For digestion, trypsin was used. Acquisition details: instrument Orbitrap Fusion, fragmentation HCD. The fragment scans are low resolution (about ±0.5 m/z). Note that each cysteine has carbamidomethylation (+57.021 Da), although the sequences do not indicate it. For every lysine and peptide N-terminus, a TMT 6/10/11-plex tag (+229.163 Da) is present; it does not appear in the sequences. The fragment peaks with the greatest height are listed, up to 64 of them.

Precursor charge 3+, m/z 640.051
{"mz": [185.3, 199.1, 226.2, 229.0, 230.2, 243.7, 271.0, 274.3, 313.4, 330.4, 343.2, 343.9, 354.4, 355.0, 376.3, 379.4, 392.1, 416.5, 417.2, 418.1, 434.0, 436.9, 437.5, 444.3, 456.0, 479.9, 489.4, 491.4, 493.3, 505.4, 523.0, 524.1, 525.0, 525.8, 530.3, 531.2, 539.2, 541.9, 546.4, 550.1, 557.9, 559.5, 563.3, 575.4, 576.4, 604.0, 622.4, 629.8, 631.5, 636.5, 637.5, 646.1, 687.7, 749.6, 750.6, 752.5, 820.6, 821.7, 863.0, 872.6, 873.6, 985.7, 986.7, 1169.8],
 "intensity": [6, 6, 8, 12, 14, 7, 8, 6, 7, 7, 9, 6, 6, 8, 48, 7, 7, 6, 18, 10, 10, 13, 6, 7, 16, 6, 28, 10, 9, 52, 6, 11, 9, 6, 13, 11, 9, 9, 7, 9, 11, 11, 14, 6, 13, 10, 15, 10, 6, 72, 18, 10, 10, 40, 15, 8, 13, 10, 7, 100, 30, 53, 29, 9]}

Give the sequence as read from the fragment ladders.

For the precursor at m/z 640.051 in charge state 3+, the neutral mass is 1917.131 Da.

y ions, from the C-terminus, starting at water plus a proton (19.018):
y1 376.3: +357.3 = K(+229.16)
y2 505.4: +129.1 = E
y3 636.5: +131.1 = M
y4 749.6: +113.1 = L/I
y5 820.6: +71.0 = A
Delta mass, final y ion to intact peptide (MH+): 1097.5 = an open gap

With a proton (1.007) as the starting point, the b ladder from the N-terminus reads:
b1 343.2: +342.2 = L/I with the terminal +229.16
b(n) 872.6: +529.4 = an open gap
b(n) 985.7: +113.1 = L/I
b(n) 1169.8: +184.1 = tentatively A + L/I, or P + S, order unknown

Given the precursor mass, the b ion at 985.7 and the y ion at 820.6 break bonds that are 112.8 apart: L/I

These singly charged ions give only part of the sequence: L[529.4]LLALMEK. Any L could be I.

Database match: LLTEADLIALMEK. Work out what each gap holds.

529.4 Da is LTEAD, whose residues add up to 529.238.
Peptide mass: 1917.126 Da (calculated).

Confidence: very strong, 99%
Fragment assignments: b6 (872.6), y3 (636.5), b7 (985.7), y2 (505.4), y1 (376.3), y4 (749.6), b6 13C (873.6), b7 13C (986.7), y3 13C (637.5), y4 13C (750.6), b6 2+ (436.9), b9-H2O 2+ (576.4), y5 (820.6), y7 2+ (524.1), b1 (343.2), b8 2+ (550.1), b7 2+ (493.3), b9 (1169.8)